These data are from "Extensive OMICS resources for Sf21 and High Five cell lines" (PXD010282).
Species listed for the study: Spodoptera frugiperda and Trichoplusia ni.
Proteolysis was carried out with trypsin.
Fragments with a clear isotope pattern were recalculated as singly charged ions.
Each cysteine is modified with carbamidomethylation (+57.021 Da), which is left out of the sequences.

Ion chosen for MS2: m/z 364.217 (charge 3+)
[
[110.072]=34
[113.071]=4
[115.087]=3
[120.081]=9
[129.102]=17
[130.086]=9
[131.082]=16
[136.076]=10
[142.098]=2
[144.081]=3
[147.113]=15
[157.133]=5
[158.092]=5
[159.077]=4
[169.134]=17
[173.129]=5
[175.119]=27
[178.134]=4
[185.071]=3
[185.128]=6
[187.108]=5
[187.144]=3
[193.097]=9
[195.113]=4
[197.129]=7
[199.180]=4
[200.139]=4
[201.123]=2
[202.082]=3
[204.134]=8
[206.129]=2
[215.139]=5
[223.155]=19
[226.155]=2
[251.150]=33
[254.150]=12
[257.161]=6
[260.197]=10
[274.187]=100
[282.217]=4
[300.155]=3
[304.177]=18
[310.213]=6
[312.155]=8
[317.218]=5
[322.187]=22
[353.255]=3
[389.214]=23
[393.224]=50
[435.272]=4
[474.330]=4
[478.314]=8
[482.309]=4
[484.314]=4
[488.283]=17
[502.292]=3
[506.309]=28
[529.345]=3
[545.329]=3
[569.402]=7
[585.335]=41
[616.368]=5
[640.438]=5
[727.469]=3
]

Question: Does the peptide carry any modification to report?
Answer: Negative.

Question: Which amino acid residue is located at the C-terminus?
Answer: The residue is arginine (R).

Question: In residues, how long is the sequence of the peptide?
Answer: It has 10 residues.

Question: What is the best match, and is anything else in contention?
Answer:
1) HLAALPVDVR - 99%

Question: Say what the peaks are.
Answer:
- 175.119: y1
- 274.187: y2
- 389.214: y3
- 195.113: y3 2+
- 488.283: y4
- 585.335: y5
- 251.150: b2
- 322.187: b3
- 393.224: b4
- 506.309: b5
- 158.092: y1-NH3
- 257.161: y2-NH3
- 304.177: b3-H2O
- 223.155: a2
- 478.314: a5
- 157.133: LA-CO internal
- 169.134: PV-CO internal
- 185.128: LA internal
- 197.129: PV internal
- 310.213: LPV internal
- 312.155: PVD internal
- 110.072: immonium H